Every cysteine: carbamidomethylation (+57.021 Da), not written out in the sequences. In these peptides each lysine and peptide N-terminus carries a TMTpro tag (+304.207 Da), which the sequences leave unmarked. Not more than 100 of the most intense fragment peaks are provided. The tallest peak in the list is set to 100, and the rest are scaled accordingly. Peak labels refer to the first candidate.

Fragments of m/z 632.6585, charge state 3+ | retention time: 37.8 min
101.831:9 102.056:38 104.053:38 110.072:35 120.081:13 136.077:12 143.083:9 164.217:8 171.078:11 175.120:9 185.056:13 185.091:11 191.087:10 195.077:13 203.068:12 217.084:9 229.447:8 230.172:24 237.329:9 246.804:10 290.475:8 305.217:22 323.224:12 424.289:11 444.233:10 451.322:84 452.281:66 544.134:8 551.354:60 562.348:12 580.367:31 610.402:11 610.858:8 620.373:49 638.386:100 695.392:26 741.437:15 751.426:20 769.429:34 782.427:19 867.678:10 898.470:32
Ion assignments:
102.056: imm. E
104.053: imm. M
120.081: imm. F
185.056: DS-H2O internal
203.068: DS internal
217.084: TD internal
305.217: tag ion
424.289: a1+
451.322: y1+
452.281: b1+
551.354: b2+
580.367: y2+
620.373: b3-H2O+
638.386: b3+
695.392: y3+
741.437: a4+
769.429: b4+
782.427: y4+
898.470: b5+
Possible identities:
* FVSMETDSDEK (confidence 99%)
PTMs: only the fixed ones; Calculated monoisotopic mass: 1894.9479 Da; Precursor error: +3.0 ppm; Bond coverage: 9 of 10; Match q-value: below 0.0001; Taxon: Mus musculus; Order not shown by the fragments: T6-D7

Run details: Sample species: Mus musculus. Recorded for this sample: material: medial prefrontal cortex. Digested with trypsin. These spectra were measured on Orbitrap Fusion Lumos.